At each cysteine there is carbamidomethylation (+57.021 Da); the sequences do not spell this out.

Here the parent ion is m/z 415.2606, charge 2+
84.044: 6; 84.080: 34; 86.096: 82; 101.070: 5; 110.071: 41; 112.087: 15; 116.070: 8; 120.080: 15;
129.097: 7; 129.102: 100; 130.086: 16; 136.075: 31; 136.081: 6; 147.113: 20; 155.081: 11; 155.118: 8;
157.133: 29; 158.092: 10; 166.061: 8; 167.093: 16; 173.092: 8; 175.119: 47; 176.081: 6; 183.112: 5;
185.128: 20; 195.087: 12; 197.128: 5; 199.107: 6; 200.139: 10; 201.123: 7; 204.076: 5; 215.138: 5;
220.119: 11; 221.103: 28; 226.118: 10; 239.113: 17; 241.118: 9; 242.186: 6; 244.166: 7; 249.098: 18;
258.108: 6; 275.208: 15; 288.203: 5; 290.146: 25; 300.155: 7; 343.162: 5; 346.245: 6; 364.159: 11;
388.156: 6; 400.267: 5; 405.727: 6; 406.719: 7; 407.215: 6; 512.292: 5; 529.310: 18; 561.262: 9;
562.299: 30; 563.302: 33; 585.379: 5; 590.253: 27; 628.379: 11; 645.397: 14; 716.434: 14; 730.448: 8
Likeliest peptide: LAADIAKK, very high
Formula: C37H68N10O11 | Share of listed intensity explained: 37% | Observed mass: 828.507 Da
Annotated peaks:
129.102	y1-H2O
86.096	imm(L/I)
84.080	imm(K-NH3)
157.133	a2
147.113	y1
185.128	b2
130.086	y1-NH3
275.208	y2
645.397	y6
716.434	y7
300.155	int. ADI
258.108	int. AAD
346.245	y3

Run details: The sample material stems from Prevotella intermedia ATCC 25611 = DSM 20706. Sample conditions: strain: ATCC 25611; medium: brain-heart infusion and tryptic soy broth with hemin, vitamin K and cysteine; time: 24 h growth. Digestion: trypsin. The instrument was Orbitrap Fusion Lumos.